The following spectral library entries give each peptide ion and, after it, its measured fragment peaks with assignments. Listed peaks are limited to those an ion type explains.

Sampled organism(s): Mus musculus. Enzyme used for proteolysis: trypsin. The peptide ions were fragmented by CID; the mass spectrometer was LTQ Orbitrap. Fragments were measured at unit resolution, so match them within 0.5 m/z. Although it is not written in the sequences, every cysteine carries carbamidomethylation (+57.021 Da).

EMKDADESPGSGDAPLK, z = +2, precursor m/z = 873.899
428.33/99 y4
486.27/28 b4-H2O
525.39/13 y5-H2O
557.17/16 b5-H2O
672.15/71 b6-H2O
687.25/19 y7
690.25/24 b6
691.07/12 b6+i
727.34/18 y8-NH3
743.87/58 y15²⁺
809.42/20 y16²⁺
819.28/29 b7
841.32/100 y9
842.48/21 y9+i
864.93/81 p-H2O²⁺
888.31/13 b8-H2O
889.35/16 b8-NH3
906.23/13 b8
928.56/62 y10
929.71/23 y10+i
1039.40/12 y11-H2O
1057.27/50 y11
1058.28/33 y11+i
1172.39/28 y12
1243.53/36 y13
1301.45/64 b13-H2O
1302.49/27 b13-H2O+i
1319.36/28 b13
1358.60/21 y14
How sure: 99%